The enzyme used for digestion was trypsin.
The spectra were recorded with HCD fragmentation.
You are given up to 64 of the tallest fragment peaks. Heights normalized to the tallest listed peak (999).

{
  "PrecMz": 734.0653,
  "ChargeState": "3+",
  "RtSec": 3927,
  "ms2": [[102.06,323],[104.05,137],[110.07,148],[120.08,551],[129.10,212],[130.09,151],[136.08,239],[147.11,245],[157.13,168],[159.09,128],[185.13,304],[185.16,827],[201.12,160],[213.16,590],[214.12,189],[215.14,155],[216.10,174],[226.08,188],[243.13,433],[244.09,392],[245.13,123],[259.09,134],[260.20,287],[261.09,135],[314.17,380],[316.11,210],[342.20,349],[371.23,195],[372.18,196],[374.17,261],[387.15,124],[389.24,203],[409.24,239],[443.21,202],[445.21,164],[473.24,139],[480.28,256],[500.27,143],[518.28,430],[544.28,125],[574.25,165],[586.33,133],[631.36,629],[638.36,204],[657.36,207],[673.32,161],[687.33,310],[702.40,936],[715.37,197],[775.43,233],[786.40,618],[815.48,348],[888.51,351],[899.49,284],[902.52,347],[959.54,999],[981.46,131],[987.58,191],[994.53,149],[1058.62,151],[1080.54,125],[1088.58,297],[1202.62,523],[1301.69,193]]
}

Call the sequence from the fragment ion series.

Since the precursor at m/z 734.0653 has charge 3+, its neutral mass is 2199.174 Da.

In the y series, reading runs from the C-terminus and begins at water plus a proton (19.018):
y1 147.11: +128.09 = K
y2 260.20: +113.09 = L/I
y3 389.24: +129.04 = E
y4 518.28: +129.04 = E
y5 631.36: +113.08 = L/I
y6 702.40: +71.04 = A
y7 815.48: +113.08 = L/I
y8 902.52: +87.04 = S
y9 959.54: +57.02 = G
y10 1088.58: +129.04 = E
y11 1202.62: +114.04 = N
y12 1301.69: +99.07 = V
Gap from the last y ion to MH+: 898.49 = residues left unassigned

From the N-terminus, the b series, with one proton (1.007) as its origin:
b2 213.16: +212.15 = a gap that could be L/I + V
b3 342.20: +129.04 = E
b4 473.24: +131.04 = M
b5 586.33: +113.09 = L/I
b6 715.37: +129.04 = E
b7 786.40: +71.03 = A
b8 899.49: +113.09 = L/I

What the steps support is <gap 212.15>EMLEALVNEGSLALEELK; they leave the rest open. Read L as L or I.

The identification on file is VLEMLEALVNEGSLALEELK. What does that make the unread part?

VL accounts for the 212.15 gap (calc. 212.152).
The peptide's calculated mass is 2199.171 Da.

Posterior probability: 99%
What each peak is: 147.11 -> y1+, 260.20 -> y2+, 389.24 -> y3+, 518.28 -> y4+, 631.36 -> y5+, 702.40 -> y6+, 815.48 -> y7+, 902.52 -> y8+, 959.54 -> y9+, 1088.58 -> y10+, 1202.62 -> y11+, 1301.69 -> y12+, 213.16 -> b2+, 342.20 -> b3+, 473.24 -> b4+, 586.33 -> b5+, 715.37 -> b6+, 786.40 -> b7+, 899.49 -> b8+, 129.10 -> y1-H2O+, 130.09 -> y1-NH3+, 371.23 -> y3-H2O+, 500.27 -> y4-H2O+, 185.16 -> a2+, 157.13 -> int. AL-CO, 185.13 -> int. AL, 201.12 -> int. SL, 214.12 -> int. VN, 215.14 -> int. LE-CO, 216.10 -> int. NE-CO, 226.08 -> int. NE-H2O, 243.13 -> int. LE, 244.09 -> int. NE, 245.13 -> int. ML, 259.09 -> int. EE, 261.09 -> int. EM, 314.17 -> int. LEA, 372.18 -> int. LEE, 374.17 -> int. LEM, 443.21 -> int. ALEE, 445.21 -> int. MLEA, 102.06 -> immonium E, 104.05 -> immonium M